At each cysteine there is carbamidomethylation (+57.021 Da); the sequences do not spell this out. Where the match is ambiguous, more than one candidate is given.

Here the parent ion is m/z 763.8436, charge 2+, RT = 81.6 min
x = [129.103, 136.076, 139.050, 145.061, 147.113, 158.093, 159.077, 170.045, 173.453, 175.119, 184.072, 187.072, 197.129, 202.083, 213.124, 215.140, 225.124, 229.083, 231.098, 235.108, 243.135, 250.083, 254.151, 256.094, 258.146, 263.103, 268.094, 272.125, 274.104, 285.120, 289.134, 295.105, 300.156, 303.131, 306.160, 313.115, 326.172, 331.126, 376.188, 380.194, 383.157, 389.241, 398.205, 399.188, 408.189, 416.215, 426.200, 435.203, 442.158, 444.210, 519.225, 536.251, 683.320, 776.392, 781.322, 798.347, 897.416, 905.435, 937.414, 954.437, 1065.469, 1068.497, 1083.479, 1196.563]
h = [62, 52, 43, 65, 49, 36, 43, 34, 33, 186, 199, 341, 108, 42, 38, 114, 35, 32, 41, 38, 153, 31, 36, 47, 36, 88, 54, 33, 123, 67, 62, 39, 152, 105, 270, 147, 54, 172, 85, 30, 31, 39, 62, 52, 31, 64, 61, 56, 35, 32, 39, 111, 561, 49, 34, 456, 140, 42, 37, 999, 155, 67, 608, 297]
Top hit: GSGELEGVDFTEMR
Chance of being right: 99%
Modified residues: none | Monoisotopic mass: 1525.6719 Da | Mass error: +0.5 ppm | Explained intensity: 83% | Bond coverage: 12 of 13 | Observed mass: 1525.673 Da
Ion assignments:
175.119 → y1
306.160 → y2
435.203 → y3
536.251 → y4
683.320 → y5
798.347 → y6
897.416 → y7
954.437 → y8
1083.479 → y9
1196.563 → y10
145.061 → b2
202.083 → b3
331.126 → b4
444.210 → b5
158.093 → y1-17
289.134 → y2-17
519.225 → y4-17
781.322 → y6-17
937.414 → y8-17
1065.469 → y9-18
184.072 → b3-18
313.115 → b4-18
426.200 → b5-18
303.131 → a4
416.215 → a5
159.077 → internal GE-28
187.072 → internal GE
215.140 → internal EL-28
225.124 → internal EL-18
231.098 → internal TE
235.108 → internal DF-28
243.135 → internal EL
256.094 → internal SGE-18
263.103 → internal DF
272.125 → internal GVD
274.104 → internal SGE
300.156 → internal GEL

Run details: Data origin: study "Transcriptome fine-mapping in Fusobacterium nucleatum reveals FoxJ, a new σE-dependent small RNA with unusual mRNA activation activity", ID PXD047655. The sample was sourced from Fusobacterium nucleatum subsp. nucleatum ATCC 23726. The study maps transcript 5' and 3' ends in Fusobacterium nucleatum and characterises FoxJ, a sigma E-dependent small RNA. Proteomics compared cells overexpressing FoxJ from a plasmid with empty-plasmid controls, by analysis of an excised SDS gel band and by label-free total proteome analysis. Recorded for this sample: strain: ATCC 23726; material: cells; genome: NZ_CP028109.1. Proteins were digested with trypsin. The measurements used Orbitrap Fusion as the mass spectrometer and HCD for fragmentation.